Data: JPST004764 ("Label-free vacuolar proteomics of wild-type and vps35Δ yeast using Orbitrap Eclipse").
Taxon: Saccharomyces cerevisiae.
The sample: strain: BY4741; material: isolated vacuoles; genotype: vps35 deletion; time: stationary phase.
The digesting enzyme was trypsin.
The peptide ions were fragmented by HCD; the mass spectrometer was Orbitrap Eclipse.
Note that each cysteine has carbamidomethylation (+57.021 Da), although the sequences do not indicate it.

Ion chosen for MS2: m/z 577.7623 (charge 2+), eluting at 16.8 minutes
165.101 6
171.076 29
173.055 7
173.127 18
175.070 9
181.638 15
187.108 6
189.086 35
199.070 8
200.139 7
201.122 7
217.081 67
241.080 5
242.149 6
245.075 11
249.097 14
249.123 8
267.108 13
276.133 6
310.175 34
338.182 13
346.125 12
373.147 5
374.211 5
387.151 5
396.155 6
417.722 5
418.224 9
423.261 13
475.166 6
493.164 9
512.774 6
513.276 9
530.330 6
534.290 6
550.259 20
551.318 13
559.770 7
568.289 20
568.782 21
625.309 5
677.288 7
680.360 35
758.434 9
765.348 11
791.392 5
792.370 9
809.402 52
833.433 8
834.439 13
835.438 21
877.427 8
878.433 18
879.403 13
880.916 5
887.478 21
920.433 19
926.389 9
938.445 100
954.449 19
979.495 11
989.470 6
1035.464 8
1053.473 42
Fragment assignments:
310.175 → y(2) +YK
423.261 → y(3) +L
551.318 → y(4) +Q
680.360 → y(5) +E
809.402 → y(6) +E
938.445 → y(7) +E
1053.473 → y(8) +D
217.081 → b(2) +TD
346.125 → b(3) +E
475.166 → b(4) +E
534.290 → y(4)-17
791.392 → y(6)-18
792.370 → y(6)-17
920.433 → y(7)-18
1035.464 → y(8)-18
199.070 → b(2)-18
189.086 → a(2)
242.149 → int(QL)
245.075 → int(DE)
387.151 → int(EEQ)
First choice: TDEEEQLYK, 0.99
PTMs: none
Molecular formula: C49H75N11O21
Explained intensity: 51%
Cleavages seen: 7 of 8
From protein: Nucleoporin NUP85 (NUP85, P46673)
Position in protein: 31-39